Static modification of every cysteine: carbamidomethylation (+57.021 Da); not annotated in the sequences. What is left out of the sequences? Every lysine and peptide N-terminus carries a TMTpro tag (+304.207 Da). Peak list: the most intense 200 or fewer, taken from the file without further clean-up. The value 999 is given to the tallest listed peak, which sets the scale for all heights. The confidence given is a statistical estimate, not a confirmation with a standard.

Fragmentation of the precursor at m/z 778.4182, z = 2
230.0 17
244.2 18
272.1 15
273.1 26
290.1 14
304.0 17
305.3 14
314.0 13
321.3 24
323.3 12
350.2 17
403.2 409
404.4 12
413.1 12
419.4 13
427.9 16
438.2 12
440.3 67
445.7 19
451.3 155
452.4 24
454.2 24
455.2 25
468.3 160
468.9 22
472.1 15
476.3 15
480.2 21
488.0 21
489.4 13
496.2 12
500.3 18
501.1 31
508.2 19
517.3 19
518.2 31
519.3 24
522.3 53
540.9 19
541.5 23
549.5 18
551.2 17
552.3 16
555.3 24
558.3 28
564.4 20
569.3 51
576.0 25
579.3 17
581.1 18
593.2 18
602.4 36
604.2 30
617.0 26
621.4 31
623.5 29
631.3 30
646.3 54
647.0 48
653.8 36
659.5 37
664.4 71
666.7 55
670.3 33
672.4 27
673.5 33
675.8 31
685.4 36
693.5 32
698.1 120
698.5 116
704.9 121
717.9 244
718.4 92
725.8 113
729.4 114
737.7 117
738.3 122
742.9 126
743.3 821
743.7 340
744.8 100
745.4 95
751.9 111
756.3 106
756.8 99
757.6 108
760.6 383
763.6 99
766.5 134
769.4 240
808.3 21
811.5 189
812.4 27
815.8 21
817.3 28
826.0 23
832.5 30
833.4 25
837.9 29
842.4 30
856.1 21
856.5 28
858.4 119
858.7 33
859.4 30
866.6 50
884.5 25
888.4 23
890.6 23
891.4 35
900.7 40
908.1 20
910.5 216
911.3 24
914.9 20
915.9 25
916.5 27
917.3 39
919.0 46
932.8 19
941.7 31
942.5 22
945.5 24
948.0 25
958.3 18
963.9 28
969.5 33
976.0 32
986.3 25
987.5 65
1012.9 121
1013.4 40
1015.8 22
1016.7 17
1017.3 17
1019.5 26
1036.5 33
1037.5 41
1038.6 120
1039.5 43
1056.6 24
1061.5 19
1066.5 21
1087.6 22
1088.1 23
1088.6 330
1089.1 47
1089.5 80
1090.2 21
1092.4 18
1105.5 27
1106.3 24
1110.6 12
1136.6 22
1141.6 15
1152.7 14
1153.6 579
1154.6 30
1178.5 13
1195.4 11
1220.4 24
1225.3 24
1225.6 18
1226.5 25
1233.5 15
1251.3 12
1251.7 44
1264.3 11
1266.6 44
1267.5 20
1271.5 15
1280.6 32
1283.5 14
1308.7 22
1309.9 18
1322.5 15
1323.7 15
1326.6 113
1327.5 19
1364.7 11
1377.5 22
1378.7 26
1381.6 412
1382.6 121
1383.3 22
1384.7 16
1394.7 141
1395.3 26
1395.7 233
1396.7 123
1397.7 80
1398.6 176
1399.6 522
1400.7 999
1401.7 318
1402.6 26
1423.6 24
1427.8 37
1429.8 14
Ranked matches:
- YTELVQDLDR (99%)
Modifications: only the fixed ones
Molecular formula: C62[13C]7H111N15[15N]2O23
Precursor mass error: +0.3 ppm
Matched intensity: 27%
Cleavages seen: 9 of 9
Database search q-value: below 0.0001
Protein match: Choline-sulfatase (KY5_3888, A0A291QBM3)
Residues: 275-284
Protein's organism: Streptomyces formicae
Observed mass: 1554.822 Da
Matched peaks: 403.2 [y3] | 518.2 [y4] | 646.3 [y5] | 745.4 [y6] | 858.4 [y7] | 987.5 [y8] | 1088.6 [y9] | 468.3 [b1] | 569.3 [b2] | 698.5 [b3] | 811.5 [b4] | 910.5 [b5] | 1038.6 [b6] | 1153.6 [b7] | 1266.6 [b8] | 1381.6 [b9] | 273.1 [y2-NH3] | 969.5 [y8-H2O] | 1136.6 [b7-NH3] | 440.3 [a1] | 670.3 [a3] | 769.4 [p-H2O++] | 404.4 [y3 M+1] | 812.4 [b4 M+1] | 911.3 [b5 M+1] | 1039.5 [b6 M+1] | 1154.6 [b7 M+1] | 1267.5 [b8 M+1] | 1382.6 [b9 M+1]

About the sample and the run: Derived from Streptomyces formicae. Recorded for this sample: material: whole-cell biomass; medium: SFM agar; time: 5 days growth. The enzyme used for digestion was trypsin. Instrument and fragmentation method: Orbitrap Eclipse, CID. Fragment m/z values are accurate only to about 0.5.